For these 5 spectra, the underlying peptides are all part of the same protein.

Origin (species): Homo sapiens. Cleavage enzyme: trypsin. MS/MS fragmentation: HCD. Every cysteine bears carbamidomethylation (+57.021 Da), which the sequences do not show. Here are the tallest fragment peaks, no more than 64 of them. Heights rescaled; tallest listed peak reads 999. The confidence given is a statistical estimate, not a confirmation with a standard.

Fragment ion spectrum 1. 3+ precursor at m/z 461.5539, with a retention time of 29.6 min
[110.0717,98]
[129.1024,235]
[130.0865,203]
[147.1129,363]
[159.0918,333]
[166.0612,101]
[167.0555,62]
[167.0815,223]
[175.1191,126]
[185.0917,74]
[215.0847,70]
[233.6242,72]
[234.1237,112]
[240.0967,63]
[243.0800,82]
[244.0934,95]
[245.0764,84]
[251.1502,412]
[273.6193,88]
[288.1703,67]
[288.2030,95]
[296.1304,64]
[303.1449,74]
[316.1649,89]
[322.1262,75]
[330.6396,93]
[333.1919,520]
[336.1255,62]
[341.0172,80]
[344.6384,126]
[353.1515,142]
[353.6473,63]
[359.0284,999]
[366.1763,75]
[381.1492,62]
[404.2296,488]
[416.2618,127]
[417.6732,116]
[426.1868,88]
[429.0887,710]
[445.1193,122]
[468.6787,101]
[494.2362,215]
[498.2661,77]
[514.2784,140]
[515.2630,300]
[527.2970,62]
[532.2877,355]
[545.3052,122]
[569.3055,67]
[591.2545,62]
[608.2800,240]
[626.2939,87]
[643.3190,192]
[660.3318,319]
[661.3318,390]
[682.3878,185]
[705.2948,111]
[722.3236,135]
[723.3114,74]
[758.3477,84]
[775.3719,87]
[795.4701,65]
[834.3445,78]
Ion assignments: y1 +K (147.1129); y2 +W (333.1919); y3 +A (404.2296); y4 +Q (532.2877); y5 +E (661.3318); y6 +N (775.3719); b2 +IH (251.1502); b3 +N[+0.9840] (366.1763); b4 +Q (494.2362); b5 +N (608.2800); b6 +N (722.3236); b7²⁺ +E (426.1868); y1-H2O (129.1024); y1-NH3 (130.0865); y2-NH3 (316.1649); y4-H2O (514.2784); y4-NH3 (515.2630); y5-H2O (643.3190); y6-NH3 (758.3477); b5-NH3 (591.2545); b5-NH3²⁺ (296.1304); b6-NH3 (705.2948); b6-NH3²⁺ (353.1515); b7-NH3 (834.3445); b7-NH3²⁺ (417.6732); int(N[+0.9840]Q) (244.0934); int(HN[+0.9840]Q) (381.1492); immonium H (110.0717); immonium W (159.0918)
Possible identities:
1) IHN[+0.9840]QNNEQAWK (prob. 0.90)
2) IHNQ[+0.9840]NNEQAWK (prob. 0.05)
Too few site-determining ions to place the modification firmly.

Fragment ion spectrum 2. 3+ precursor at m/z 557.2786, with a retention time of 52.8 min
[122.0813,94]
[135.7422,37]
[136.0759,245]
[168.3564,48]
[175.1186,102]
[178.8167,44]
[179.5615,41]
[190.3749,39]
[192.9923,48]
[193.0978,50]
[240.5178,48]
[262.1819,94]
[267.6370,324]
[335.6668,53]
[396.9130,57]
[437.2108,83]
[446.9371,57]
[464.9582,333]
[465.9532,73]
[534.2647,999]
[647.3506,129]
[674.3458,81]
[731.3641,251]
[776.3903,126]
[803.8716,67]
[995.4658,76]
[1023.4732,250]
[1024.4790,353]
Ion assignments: y1 +R (175.1186); y3 +FD (437.2108); y4 +P (534.2647); y4²⁺ (267.6370); y5 +L (647.3506); y6 +E (776.3903); b5 (674.3458); b6 +G (731.3641); b8 +YE (1023.4732); immonium Y (136.0759)
Possible identities:
1) IRSWMGYELPFDR (prob. 0.99)

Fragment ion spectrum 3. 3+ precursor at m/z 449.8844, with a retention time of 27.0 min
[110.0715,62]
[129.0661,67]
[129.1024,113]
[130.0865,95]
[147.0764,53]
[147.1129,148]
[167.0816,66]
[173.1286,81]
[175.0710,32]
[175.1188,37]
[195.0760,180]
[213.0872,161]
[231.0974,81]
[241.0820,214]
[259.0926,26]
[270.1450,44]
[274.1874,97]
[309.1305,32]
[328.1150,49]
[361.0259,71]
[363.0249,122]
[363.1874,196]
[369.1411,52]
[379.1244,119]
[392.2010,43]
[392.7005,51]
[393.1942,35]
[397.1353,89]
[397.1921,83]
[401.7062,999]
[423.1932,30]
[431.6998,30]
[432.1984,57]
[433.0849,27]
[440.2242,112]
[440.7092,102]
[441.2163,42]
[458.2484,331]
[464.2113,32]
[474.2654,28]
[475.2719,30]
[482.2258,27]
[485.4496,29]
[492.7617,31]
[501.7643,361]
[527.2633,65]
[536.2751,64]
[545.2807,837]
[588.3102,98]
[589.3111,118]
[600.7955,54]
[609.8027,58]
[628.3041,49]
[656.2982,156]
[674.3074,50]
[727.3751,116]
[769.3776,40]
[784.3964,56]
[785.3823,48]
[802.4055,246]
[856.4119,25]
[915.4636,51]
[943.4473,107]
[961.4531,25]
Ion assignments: y1 +K (147.1129); y3 +SE (363.1874); y7 (802.4055); y7²⁺ (401.7062); y8²⁺ +I (458.2484); y9²⁺ +S (501.7643); y10²⁺ +S (545.2807); y11²⁺ +E (609.8027); b2 +EE (259.0926); y1-H2O (129.1024); y1-NH3 (130.0865); y7-H2O (784.3964); y7-NH3 (785.3823); y7-H2O²⁺ (392.7005); y7-NH3²⁺ (393.1942); y9-H2O²⁺ (492.7617); y10-H2O²⁺ (536.2751); y11-H2O²⁺ (600.7955); b2-H2O (241.0820); b3-H2O (328.1150); a2 (231.0974); int(SS-CO) (147.0764); int(SS) (175.0710); int(PRAD) (440.2242); int(PRADSE) (656.2982)
Possible identities:
1) EESSIPRADSEK (prob. 0.99)

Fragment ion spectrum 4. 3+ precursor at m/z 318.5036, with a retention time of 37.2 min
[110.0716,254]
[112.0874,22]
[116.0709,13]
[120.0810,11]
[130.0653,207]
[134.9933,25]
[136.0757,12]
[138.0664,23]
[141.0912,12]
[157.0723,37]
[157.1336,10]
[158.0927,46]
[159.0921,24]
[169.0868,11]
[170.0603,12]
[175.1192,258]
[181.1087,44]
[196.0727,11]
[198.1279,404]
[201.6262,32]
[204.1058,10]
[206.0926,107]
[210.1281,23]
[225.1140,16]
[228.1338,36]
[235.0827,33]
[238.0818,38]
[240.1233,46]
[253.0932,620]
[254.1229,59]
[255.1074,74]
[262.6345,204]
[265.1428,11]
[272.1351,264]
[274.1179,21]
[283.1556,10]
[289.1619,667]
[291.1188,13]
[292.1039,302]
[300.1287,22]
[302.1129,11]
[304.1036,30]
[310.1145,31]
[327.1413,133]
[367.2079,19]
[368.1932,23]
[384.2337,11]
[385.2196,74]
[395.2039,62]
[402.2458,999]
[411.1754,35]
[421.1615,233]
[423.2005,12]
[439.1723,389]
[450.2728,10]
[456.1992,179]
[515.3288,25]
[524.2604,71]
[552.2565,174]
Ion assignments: y1 +R (175.1192); y2 +N (289.1619); y3 +I (402.2458); y3²⁺ (201.6262); y4 +I (515.3288); b2 +HD (253.0932); b3 +W (439.1723); b4 +I (552.2565); y1-NH3 (158.0927); y2-NH3 (272.1351); y3-H2O (384.2337); y3-NH3 (385.2196); b2-H2O (235.0827); b3-H2O (421.1615); a3 (411.1754); a4 (524.2604); int(IN) (228.1338); int(DW-CO) (274.1179); int(DW) (302.1129); immonium H (110.0716); immonium R-NH3 (112.0874); immonium W (159.0921)
Possible identities:
1) HDWIINR (prob. 0.99)

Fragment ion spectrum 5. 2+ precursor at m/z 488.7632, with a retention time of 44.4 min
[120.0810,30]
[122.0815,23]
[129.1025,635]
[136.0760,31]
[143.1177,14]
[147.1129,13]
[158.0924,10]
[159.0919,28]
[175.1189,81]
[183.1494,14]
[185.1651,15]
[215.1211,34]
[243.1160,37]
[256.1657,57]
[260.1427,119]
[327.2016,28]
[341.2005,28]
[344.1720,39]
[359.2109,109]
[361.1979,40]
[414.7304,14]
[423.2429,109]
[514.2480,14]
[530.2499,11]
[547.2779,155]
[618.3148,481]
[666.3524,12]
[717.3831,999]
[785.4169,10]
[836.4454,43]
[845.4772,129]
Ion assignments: y1 +R (175.1189); y2 +W (361.1979); y3 +W (547.2779); y4 +A (618.3148); y5 +V (717.3831); y6 +K (845.4772); y6²⁺ (423.2429); b2 +MK (260.1427); b3 +V (359.2109); y1-NH3 (158.0924); y2-NH3 (344.1720); y3-NH3 (530.2499); y6-NH3²⁺ (414.7304); b2-NH3 (243.1160); b3-H2O (341.2005); immonium W (159.0919)
Possible identities:
1) MKVAWWR (prob. 0.99)

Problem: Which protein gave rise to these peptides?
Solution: Holocytochrome c-type synthase (HCCS, P53701).

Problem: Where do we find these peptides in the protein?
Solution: EESSIPRADSEK (105-116), IHNQNNEQAWK (153-163), IRSWMGYELPFDR (198-210), HDWIINR (211-217), MKVAWWR (259-265).

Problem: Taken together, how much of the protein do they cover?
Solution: Out of 268 residues, 50; that is 19%.